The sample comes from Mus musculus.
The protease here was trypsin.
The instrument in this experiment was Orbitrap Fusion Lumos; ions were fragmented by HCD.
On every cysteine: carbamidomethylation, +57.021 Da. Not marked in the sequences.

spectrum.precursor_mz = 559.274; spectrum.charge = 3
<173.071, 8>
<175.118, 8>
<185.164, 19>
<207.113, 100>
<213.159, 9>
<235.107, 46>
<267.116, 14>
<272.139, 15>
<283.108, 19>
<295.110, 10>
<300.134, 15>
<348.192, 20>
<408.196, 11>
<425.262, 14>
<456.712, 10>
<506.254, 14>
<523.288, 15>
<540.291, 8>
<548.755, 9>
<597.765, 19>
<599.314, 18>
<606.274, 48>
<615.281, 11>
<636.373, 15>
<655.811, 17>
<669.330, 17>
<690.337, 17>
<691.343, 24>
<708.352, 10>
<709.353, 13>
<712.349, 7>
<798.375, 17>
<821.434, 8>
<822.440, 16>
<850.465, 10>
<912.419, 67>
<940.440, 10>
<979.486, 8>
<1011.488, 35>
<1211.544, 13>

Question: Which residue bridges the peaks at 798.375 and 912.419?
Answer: The interval measures 114.044 and matches asparagine (N), residue mass 114.043.

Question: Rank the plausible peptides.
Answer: SFLVW(diox)VNEEDHLR, fairly confident, 90%

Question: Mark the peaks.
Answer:
* 175.12 = y1
* 185.16 = internal-LV-28
* 207.11 = a2
* 213.16 = internal-LV
* 235.11 = b2
* 348.19 = b3
* 425.26 = y3
* 456.71 = y7^2
* 540.29 = y4
* 606.27 = y9-18^2
* 615.28 = y9^2
* 655.81 = y10-18^2
* 669.33 = y5
* 712.35 = y11-18^2
* 798.38 = y6
* 912.42 = y7
* 1011.49 = y8
* 1211.54 = y9-18

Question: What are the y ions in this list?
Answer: y1, y3, y4, y5, y6, y7, y8 and y9.